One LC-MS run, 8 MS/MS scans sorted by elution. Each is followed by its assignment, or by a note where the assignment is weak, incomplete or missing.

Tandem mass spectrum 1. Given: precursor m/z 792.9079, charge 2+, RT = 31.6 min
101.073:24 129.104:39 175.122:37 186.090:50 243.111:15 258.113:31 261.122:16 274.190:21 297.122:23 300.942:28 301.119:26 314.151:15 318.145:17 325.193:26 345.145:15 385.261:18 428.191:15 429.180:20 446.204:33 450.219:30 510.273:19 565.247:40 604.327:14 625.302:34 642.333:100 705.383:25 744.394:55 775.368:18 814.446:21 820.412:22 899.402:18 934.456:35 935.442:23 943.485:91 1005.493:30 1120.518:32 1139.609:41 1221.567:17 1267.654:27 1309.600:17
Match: LKDGEVTAEPVQGQN
ID confidence: probable, 90%
Error: +14.0 ppm; Protein's organism: Carnobacterium divergens; Residues the ladder does not order: L1-A8, P10-V11, Q14-N15
Fragment matches:
| m/z | ion |
|---|---|
| 261.122 | y2 |
| 318.145 | y3 |
| 446.204 | y4 |
| 642.333 | y6 |
| 814.446 | b8 |
| 943.485 | b9 |
| 1139.609 | b11 |
| 1267.654 | b12 |
| 243.111 | y2-H2O |
| 301.119 | y3-NH3 |
| 428.191 | y4-H2O |
| 429.180 | y4-NH3 |
| 625.302 | y6-NH3 |
| 314.151 | internal-QGQ |
| 325.193 | internal-PVQ |
| 510.273 | internal-PVQGQ |
| 101.073 | imm. Q |

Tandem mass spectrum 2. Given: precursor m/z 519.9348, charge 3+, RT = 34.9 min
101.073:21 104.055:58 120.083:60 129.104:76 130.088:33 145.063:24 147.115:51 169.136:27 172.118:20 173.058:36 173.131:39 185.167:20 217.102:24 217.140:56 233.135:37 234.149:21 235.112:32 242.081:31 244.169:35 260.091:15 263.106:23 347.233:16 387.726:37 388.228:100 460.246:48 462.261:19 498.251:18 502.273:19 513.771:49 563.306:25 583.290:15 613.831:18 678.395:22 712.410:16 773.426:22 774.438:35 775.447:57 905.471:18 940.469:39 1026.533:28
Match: DGSATVGEQHIDLSK isolated at M+1
ID confidence: confident, 99%
Protein's organism: Carnobacterium divergens; Residues the ladder does not order: D1-G2, G7-Q9, H10-I11
Fragment matches:
| m/z | ion |
|---|---|
| 147.115 | y1 |
| 234.149 | y2 |
| 347.233 | y3 |
| 462.261 | y4 |
| 712.410 | y6 |
| 1026.533 | y9 |
| 513.771 | y9 2+ |
| 563.306 | y10 2+ |
| 613.831 | y11 2+ |
| 173.058 | b2 |
| 260.091 | b3 |
| 129.104 | y1-H2O |
| 130.088 | y1-NH3 |
| 242.081 | b3-H2O |
| 145.063 | a2 |
| 101.073 | imm. Q |

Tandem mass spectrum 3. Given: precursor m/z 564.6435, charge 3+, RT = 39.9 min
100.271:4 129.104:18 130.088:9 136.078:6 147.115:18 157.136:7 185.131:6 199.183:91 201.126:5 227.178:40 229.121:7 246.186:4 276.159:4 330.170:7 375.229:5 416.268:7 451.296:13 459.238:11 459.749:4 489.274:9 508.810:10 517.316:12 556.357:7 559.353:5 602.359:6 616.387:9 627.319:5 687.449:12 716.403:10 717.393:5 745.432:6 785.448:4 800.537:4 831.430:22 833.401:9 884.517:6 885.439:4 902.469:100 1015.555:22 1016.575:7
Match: YNVRGENIEVTGAIR isolated at M+1
ID confidence: probable, 90%
Protein's organism: Carnobacterium divergens; Residues the ladder does not order: Y1-N7, G12-R15
Fragment matches:
| m/z | ion |
|---|---|
| 416.268 | y4 |
| 517.316 | y5 |
| 616.387 | y6 |
| 745.432 | y7 |
| 833.401 | b7 |
| 136.078 | imm. Y |

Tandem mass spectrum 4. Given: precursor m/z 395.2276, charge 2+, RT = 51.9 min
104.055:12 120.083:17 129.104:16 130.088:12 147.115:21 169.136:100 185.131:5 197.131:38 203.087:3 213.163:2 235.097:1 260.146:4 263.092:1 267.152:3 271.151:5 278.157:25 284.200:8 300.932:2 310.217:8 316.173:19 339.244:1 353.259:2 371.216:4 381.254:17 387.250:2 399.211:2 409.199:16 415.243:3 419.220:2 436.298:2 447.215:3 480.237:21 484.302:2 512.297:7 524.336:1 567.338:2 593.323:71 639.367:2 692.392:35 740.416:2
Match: PVLAMMK
ID confidence: confident, 99%
Error: +14.9 ppm; Residues the ladder does not order: none
Fragment matches:
| m/z | ion |
|---|---|
| 147.115 | y1 |
| 278.157 | y2 |
| 409.199 | y3 |
| 480.237 | y4 |
| 593.323 | y5 |
| 692.392 | y6 |
| 197.131 | b2 |
| 310.217 | b3 |
| 381.254 | b4 |
| 512.297 | b5 |
| 129.104 | y1-H2O |
| 130.088 | y1-NH3 |
| 260.146 | y2-H2O |
| 169.136 | a2 |
| 353.259 | a4 |
| 484.302 | a5 |
| 185.131 | internal-LA |
| 203.087 | internal-AM |
| 213.163 | internal-VL |
| 235.097 | internal-MM-CO |
| 263.092 | internal-MM |
| 284.200 | internal-VLA |
| 316.173 | internal-LAM |
| 415.243 | internal-VLAM |
| 447.215 | internal-LAMM |
| 104.055 | imm. M |

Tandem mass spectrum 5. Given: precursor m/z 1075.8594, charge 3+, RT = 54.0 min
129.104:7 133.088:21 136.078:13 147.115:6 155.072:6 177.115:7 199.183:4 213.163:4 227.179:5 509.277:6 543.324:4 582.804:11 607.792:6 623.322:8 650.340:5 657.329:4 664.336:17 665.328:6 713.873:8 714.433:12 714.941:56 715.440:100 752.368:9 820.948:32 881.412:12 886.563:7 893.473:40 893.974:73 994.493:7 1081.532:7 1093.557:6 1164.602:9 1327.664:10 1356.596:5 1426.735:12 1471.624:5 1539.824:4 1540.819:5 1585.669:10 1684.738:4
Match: LLAMDQGHQVAYVIVNDDC[+57.0215]SLEENSFQK isolated at M+2
ID confidence: confident, 99%
Protein's organism: Carnobacterium divergens; Residues the ladder does not order: A3-Q9, D18-C19, S20-L21, S25-Q27
Fragment matches:
| m/z | ion |
|---|---|
| 147.115 | y1 |
| 509.277 | y4 |
| 623.322 | y5 |
| 752.368 | y6 |
| 881.412 | y7 |
| 1081.532 | y9 |
| 1356.596 | y11 |
| 1471.624 | y12 |
| 1585.669 | y13 |
| 1684.738 | y14 |
| 227.179 | b2 |
| 994.493 | b9 |
| 1093.557 | b10 |
| 1164.602 | b11 |
| 582.804 | b11 2+ |
| 1327.664 | b12 |
| 664.336 | b12 2+ |
| 1426.735 | b13 |
| 713.873 | b13 2+ |
| 1539.824 | b14 |
| 129.104 | y1-H2O |
| 199.183 | a2 |
| 136.078 | imm. Y |
| 1540.819 | b14 iso1 |

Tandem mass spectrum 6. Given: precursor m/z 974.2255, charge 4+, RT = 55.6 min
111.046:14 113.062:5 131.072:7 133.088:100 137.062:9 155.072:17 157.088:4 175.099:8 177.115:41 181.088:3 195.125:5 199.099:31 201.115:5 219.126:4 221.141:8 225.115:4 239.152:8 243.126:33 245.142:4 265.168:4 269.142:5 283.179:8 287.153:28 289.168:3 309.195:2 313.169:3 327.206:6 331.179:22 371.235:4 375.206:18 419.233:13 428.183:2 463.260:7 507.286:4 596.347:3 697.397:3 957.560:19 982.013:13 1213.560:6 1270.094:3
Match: unassigned

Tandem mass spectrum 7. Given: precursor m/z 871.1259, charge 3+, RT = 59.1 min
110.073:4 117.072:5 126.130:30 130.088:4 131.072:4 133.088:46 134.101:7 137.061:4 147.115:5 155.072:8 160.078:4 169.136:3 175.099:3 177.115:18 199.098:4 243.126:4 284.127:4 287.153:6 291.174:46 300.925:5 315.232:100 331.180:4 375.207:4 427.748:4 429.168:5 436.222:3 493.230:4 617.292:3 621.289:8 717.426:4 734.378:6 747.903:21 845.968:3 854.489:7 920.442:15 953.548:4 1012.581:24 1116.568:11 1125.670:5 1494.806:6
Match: VVC[+57.0215]FREENLSWGTVIVREGFGR isolated at M+1
ID confidence: possible, 55%
Fragment matches:
| m/z | ion |
|---|---|
| 436.222 | y4 |
| 845.968 | y15 2+ |
| 920.442 | b7 |
| 1116.568 | b19 2+ |
| 331.180 | a3 |

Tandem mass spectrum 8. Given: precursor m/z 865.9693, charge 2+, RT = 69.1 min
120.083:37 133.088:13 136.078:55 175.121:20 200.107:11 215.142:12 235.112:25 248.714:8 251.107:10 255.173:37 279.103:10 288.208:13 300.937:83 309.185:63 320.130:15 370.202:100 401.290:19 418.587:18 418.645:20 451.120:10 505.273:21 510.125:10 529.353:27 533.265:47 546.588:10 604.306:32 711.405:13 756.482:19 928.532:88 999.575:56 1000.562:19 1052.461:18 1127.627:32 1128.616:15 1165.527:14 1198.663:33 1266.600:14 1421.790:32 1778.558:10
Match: [+27.9949]-LLDYAQAGDNIGALLR
ID confidence: probable, 90%
Error: +13.9 ppm; Residues the ladder does not order: L1-L2, G8-D9, N10-I11, G12-A13
Fragment matches:
| m/z | ion |
|---|---|
| 175.121 | y1 |
| 288.208 | y2 |
| 401.290 | y3 |
| 529.353 | y5 |
| 756.482 | y7 |
| 928.532 | y9 |
| 999.575 | y10 |
| 1127.627 | y11 |
| 1198.663 | y12 |
| 255.173 | b2 |
| 370.202 | b3 |
| 533.265 | b4 |
| 604.306 | b5 |
| 505.273 | a4 |
| 200.107 | internal-AQ |
| 235.112 | internal-YA |
| 251.107 | internal-DY-CO |
| 279.103 | internal-DY |
| 136.078 | imm. Y |

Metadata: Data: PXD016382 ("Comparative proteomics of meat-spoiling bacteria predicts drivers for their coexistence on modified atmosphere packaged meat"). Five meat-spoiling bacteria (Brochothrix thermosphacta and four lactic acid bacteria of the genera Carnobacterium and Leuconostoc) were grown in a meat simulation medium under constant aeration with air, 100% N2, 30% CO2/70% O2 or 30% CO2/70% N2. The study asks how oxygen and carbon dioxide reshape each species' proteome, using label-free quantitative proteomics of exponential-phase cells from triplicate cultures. Enzymatic digestion was performed using trypsin. MS instrument: Q Exactive HF-X | fragmentation: HCD.